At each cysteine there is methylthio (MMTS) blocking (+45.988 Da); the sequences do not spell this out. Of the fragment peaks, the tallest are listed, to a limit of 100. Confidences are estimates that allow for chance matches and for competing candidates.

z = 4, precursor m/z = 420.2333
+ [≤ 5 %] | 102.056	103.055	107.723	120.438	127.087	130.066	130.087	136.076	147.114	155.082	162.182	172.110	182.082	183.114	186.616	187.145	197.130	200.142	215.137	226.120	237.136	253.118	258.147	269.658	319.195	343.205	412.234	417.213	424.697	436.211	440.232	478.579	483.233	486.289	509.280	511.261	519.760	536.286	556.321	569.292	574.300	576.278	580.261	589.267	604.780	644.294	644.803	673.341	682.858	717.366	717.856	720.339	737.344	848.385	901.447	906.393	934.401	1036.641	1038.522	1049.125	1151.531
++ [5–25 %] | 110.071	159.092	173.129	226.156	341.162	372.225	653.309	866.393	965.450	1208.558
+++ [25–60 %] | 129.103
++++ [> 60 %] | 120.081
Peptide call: LTVNIVHEVHYPTR (0.90)
Chemical formula: C76H120N22O21
Bond coverage: 7 of 13
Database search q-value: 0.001
Fragment ions:
536.286	y4
673.341	y5
901.447	y7
1038.522	y8
519.760	y8++
569.292	y9++
682.858	y11++
215.137	b2
197.130	b2-H2O
187.145	a2
102.056	E immonium
110.071	H immonium
136.076	Y immonium

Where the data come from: The sample originates from Saccharomyces cerevisiae. Conditions of this sample: material: mitochondria; method: Orbitrap Exploris 480, DDA positive mode. The proteins were cleaved with trypsin.